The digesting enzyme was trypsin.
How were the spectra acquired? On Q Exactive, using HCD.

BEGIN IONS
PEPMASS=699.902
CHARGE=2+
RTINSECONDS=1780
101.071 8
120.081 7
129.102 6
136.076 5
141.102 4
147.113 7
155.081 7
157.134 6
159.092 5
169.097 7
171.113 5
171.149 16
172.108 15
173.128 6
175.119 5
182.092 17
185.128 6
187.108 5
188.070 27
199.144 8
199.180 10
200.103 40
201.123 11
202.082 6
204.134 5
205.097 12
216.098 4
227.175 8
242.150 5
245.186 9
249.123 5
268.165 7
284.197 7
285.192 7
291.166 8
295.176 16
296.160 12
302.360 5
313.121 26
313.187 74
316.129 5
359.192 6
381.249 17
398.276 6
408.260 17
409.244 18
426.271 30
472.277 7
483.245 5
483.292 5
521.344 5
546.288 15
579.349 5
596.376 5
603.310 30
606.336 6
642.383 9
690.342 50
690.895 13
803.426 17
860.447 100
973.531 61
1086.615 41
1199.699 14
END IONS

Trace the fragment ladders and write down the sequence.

Taking the precursor at m/z 699.902 with its charge of 2+, we get a neutral mass of 1397.789 Da.

y ladder from the C-terminus, baseline water + proton = 19.018:
y1 147.113: +128.095 = K
y2 204.134: +57.021 = G
y3 291.166: +87.032 = S
y 546.288: +255.122 = a gap that this step does not resolve
y 603.310: +57.022 = G
y 690.342: +87.032 = S
y 803.426: +113.084 = L/I
y 860.447: +57.021 = G
y 973.531: +113.084 = L/I
y 1086.615: +113.084 = L/I
y 1199.699: +113.084 = L/I
Last y -> MH+ (whole peptide): 199.10 = possibly A + Q (order not shown)

b ions in order from the N-terminus, measured from a proton (1.007):
b2 200.103: +199.096 = possibly A + Q (order not shown)
b3 313.187: +113.084 = L/I
b4 426.271: +113.084 = L/I
b6 596.376: +170.105 = possibly A + V, or G + L/I (order not shown)

Combined: (199.096 Da)LLLGLSG(255.122 Da)SGK. These steps give only the mass of each gap. Leu and Ile weigh the same, so both are written L.

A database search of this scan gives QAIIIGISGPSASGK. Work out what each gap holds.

199.096 Da is QA, whose residues add up to 199.096.
255.122 Da is PSA, whose residues add up to 255.122.
Its calculated mass is 1397.788 Da, and the precursor gives 1397.789.

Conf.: 99%
Fragment matches: 101.071 [a1], 129.102 [y1-H2O], 147.113 [y1], 155.081 [internal GP], 157.134 [internal AI-CO], 171.113 [internal IG], 172.108 [a2], 173.128 [internal IS-CO], 182.092 [b2-H2O], 185.128 [internal AI], 187.108 [y2-NH3], 199.180 [internal II-CO], 200.103 [b2], 201.123 [internal IS], 204.134 [y2], 216.098 [internal ASG], 227.175 [internal II], 284.197 [internal IIG], 285.192 [a3], 291.166 [y3], 295.176 [b3-H2O], 296.160 [b3-NH3], 313.187 [b3], 398.276 [a4], 408.260 [b4-H2O], 409.244 [b4-NH3], 426.271 [b4], 521.344 [b5-H2O], 546.288 [y6], 579.349 [b6-NH3], 596.376 [b6], 603.310 [y7], 690.342 [y8], 690.895 [prec-H2O^2+], 803.426 [y9], 860.447 [y10], 973.531 [y11], 1086.615 [y12], 1199.699 [y13]